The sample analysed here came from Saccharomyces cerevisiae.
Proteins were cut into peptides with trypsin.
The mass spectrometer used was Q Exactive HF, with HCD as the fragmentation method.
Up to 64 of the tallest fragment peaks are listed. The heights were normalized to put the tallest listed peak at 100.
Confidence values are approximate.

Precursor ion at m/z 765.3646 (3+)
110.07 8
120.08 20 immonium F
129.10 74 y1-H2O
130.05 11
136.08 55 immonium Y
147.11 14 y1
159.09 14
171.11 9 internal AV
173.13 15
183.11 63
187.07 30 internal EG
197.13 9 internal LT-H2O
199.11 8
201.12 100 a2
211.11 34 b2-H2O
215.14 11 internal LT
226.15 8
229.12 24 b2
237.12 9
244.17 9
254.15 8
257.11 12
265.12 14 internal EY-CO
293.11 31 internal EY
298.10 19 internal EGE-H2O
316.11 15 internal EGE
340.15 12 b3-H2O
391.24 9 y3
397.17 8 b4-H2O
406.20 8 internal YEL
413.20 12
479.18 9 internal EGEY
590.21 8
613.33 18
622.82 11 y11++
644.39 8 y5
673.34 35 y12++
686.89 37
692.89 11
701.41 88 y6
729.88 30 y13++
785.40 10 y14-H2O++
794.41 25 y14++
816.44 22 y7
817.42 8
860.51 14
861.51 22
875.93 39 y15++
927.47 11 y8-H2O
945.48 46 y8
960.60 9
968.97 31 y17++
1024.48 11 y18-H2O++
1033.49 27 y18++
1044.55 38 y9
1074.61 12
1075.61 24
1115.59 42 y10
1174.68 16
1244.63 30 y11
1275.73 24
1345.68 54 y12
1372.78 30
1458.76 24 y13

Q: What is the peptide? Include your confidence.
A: EVEGEYELTEAVEDGPRPFK
Probability correct: 98%

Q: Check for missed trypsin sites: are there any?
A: The peptide contains none.

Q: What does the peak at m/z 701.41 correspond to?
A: That's y6 at m/z 701.41, in other words the last 6 residues (GPRPFK), charge 1+.

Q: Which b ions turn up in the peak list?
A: b2.

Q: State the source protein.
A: Large ribosomal subunit protein uL18 (RPL5, P26321), residues 124 to 143.